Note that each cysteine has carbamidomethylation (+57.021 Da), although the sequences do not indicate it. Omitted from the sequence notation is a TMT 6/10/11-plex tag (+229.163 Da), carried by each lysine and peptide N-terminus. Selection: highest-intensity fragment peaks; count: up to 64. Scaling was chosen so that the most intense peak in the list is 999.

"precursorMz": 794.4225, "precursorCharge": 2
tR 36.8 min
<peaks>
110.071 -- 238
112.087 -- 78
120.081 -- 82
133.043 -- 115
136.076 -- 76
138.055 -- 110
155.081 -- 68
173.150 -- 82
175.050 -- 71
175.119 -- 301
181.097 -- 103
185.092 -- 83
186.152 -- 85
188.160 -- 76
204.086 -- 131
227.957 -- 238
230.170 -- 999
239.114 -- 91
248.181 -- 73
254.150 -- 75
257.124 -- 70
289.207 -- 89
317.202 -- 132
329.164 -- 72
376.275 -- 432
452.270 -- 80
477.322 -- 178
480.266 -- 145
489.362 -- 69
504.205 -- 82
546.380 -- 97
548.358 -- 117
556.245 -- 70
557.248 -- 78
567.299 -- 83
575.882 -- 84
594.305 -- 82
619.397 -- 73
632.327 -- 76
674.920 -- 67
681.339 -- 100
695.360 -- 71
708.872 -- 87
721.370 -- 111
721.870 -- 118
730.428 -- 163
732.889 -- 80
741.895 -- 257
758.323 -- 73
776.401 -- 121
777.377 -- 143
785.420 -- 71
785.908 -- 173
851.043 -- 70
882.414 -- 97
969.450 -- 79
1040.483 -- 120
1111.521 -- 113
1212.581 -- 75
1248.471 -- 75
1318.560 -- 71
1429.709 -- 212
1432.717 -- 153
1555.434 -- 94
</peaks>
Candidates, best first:
#1 SYNSNSSAATK, 0.99
PTMs: only the fixed ones; Formula: C61[13C]8H112N16[15N]2O24; Monoisotopic mass: 1586.8306 Da; Bonds covered: 9 of 10; Observed mass: 1586.830 Da; Termini: one end was not made by the enzyme; Order taken from the database: N5-S6
Annotated peaks: tag ion at 230.170, y1 at 376.275, y2 at 477.322, precursor-NH3++ at 785.908, b2 at 480.266, b5-H2O at 777.377, b1 at 317.202, b8 at 1040.483, y3 at 548.358, b9 at 1111.521, b4 at 681.339, b6 at 882.414, a1 at 289.207, b3 at 594.305, a2 at 452.270, b7 at 969.450, imm. Y at 136.076, y4 at 619.397, precursor-H2O++ at 785.420

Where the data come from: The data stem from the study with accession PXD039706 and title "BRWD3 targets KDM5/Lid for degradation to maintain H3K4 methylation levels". Sample organism: Drosophila melanogaster. Recorded for this sample: material: embryos; time: 18-24 h after egg laying; extract: anti-HA immunoprecipitation; mixed conditions: BRWD3-HA IP and Oregon-R control IP, 3 replicates each. The protease here was trypsin. Acquired on Orbitrap Fusion with HCD.